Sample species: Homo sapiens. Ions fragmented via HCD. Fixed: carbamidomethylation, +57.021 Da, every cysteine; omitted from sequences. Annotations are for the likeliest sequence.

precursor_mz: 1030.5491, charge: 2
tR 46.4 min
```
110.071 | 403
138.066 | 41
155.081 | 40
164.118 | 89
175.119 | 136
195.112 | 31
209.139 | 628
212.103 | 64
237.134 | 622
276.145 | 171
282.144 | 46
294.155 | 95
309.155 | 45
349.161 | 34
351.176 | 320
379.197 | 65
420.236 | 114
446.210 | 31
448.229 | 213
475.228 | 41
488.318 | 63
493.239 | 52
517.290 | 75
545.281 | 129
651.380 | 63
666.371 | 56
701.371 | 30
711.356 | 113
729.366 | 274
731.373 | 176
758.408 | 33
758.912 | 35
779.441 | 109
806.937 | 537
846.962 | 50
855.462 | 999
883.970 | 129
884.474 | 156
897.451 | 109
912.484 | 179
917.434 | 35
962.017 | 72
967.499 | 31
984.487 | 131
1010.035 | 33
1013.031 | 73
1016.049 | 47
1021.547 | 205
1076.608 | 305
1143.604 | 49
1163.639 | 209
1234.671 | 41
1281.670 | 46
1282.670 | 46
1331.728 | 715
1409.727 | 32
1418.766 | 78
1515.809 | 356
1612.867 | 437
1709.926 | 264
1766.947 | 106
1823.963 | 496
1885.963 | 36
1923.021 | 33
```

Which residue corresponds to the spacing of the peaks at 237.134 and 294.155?
It works out to 57.021, which fits glycine (G) (residue mass 57.021).

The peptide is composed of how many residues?
20 amino acid residues.

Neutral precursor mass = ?
That works out to 2059.084 Da: (m/z − 1.00728) × 2.

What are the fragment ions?
y1 +R = 175.12, y4 +SIL = 488.32, y5 +Y = 651.38, y6 +Q = 779.44, y9 +PSI = 1076.61, y10 +S = 1163.64, y11 +A = 1234.67, y12 +P = 1331.73, y12++ = 666.37, y13 +S = 1418.77, y14 +P = 1515.81, y14++ = 758.41, y15 +P = 1612.87, y15++ = 806.94, y16 +P = 1709.93, y16++ = 855.46, y17 +G = 1766.95, y17++ = 883.97, y18 +G = 1823.96, y18++ = 912.48, y19 +V = 1923.02, y19++ = 962.02, b2 +HV = 237.13, b3 +G = 294.16, b4 +G = 351.18, b5 +P = 448.23, b6 +P = 545.28, b8 +PS = 729.37, b10 +PA = 897.45, b11 +S = 984.49, b19 = 1885.96, y13-NH3++ = 701.37, b3-H2O = 276.15, b8-H2O = 711.36, a2 = 209.14, a5 = 420.24, a6 = 517.29, prec-H2O++ = 1021.55, internal-GP = 155.08, internal-PP = 195.11, internal-GGP = 212.10, internal-PPS = 282.14, internal-GGPP = 309.16, internal-PPPS = 379.20, imm H = 110.07, y14++ 13C = 758.91, y17++ 13C = 884.47

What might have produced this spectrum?
HVGGPPPSPASPSIQYSILR
How sure: 99%